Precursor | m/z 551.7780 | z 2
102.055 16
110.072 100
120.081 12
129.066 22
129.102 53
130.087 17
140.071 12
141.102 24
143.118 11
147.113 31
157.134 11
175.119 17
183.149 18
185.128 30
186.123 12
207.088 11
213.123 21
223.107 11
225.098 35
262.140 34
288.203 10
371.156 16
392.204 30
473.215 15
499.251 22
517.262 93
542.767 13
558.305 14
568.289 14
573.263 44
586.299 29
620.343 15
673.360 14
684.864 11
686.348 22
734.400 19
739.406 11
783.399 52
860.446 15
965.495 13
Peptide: HSTFIPGTN[Deamidated]K
P(correct): 0.99
Close rivals: none close
PTMs: deamidation on N9
Monoisotopic mass: 1101.5455 Da
Error: -3.6 ppm
Cleavages seen: 6 of 9
Source protein: Apolipoprotein(a) (LPA, P08519)
Organism: Homo sapiens
Observed mass: 1101.541 Da
Identified fragments:
110.072,Imm-H
120.081,Imm-F
129.102,y(1)-H2O
130.087,y(1)-NH3
147.113,y(1)
207.088,b(2)-H2O
225.098,b(2)
262.140,y(2)
371.156,int. PGTN[Deamidated]
473.215,b(4)
499.251,y(5)-H2O
517.262,y(5)
558.305,a(5)
568.289,b(5)-H2O
586.299,b(5)
860.446,y(8)-H2O
965.495,y(9)

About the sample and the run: The analysed material came from Homo sapiens. Sample conditions: material: high density lipoprotein (HDL) particles; clinical group: chronic heart failure, NYHA class IIIb; fraction: SCX salt step 50 mM; method: 2D SCX/RP LC-MS/MS, Q Exactive. Proteolysis was carried out with trypsin. Fragmentation used: HCD.